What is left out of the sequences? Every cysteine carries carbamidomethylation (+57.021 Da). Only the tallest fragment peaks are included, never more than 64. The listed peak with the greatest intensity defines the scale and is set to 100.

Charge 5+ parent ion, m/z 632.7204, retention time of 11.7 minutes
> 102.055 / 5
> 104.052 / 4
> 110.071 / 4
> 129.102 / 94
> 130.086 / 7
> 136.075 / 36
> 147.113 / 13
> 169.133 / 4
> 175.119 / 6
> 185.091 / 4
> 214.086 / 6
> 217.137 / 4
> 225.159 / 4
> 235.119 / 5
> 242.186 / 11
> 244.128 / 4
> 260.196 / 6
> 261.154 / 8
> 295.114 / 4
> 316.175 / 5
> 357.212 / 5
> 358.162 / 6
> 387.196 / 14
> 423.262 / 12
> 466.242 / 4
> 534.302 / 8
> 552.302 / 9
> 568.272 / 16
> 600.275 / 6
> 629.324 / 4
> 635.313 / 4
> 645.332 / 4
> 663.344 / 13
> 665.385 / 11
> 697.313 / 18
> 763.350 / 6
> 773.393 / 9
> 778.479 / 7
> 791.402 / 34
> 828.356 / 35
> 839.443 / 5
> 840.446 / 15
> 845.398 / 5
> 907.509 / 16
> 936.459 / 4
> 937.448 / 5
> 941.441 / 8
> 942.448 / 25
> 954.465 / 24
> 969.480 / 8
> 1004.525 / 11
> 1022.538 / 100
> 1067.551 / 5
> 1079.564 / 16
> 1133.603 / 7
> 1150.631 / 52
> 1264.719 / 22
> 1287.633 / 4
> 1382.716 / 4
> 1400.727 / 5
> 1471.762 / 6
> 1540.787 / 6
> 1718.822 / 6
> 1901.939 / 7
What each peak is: 102.06: Imm-E; 110.07: Imm-H; 175.12: y1; 387.20: y3; 629.32: y5; 635.31: b12-H2O^2+; 845.40: y7; 942.45: y8; 1287.63: b12; 1382.72: b13-H2O; 1400.73: b13; 1471.76: b14; 1540.79: b15-H2O; 1718.82: b16
Peptide: DSKPNISAHHISLASCLALTTPSEELPDR (confidence 0.90)
PTMs: only the fixed ones
Monoisotopic mass: 3158.5666 Da
Precursor mass error: -0.3 ppm
Share of listed intensity explained: 12%
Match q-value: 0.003
Precursor neutral mass: 3158.566 Da
Order not shown by the fragments: D1-S12, S15-C16, L17-T21, S23-E24, E25-L26, P27-D28

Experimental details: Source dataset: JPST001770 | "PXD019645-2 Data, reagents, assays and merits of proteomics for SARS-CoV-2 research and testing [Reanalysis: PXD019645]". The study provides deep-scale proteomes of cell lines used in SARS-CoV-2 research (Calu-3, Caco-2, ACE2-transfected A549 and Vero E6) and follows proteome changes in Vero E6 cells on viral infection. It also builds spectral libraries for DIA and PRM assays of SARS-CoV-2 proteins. The proteins underwent trypsin digestion. Acquisition instrument: Orbitrap Fusion Lumos.